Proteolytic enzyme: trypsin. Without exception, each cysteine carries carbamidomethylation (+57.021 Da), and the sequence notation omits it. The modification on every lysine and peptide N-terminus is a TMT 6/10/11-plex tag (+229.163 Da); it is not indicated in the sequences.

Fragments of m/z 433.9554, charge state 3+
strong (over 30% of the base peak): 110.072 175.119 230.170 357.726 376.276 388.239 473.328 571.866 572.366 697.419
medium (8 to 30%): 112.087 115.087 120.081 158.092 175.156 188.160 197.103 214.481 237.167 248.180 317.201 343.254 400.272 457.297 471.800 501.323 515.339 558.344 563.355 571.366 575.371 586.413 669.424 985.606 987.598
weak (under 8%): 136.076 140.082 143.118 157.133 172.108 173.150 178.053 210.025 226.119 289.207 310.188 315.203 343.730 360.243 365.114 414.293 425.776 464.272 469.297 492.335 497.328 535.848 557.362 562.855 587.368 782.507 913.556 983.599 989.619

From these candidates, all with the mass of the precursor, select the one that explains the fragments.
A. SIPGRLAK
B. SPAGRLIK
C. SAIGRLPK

The peptide is SAIGRLPK (C). The number of matched b and y ions is 3 for A, 3 for B and 11 for C.

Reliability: secure
Marked peaks: imm R-NH3 (112.09); intact tag (230.17); y2++ (237.17); a1 (289.21); b1 (317.20); b5++ (357.73); a2 (360.24); y1 (376.28); b2 (388.24); y5++ (400.27); y2 (473.33); y7++ (492.34); b3 (501.32); b4 (558.34); y3 (586.41); b5-NH3 (697.42); y5-NH3 (782.51)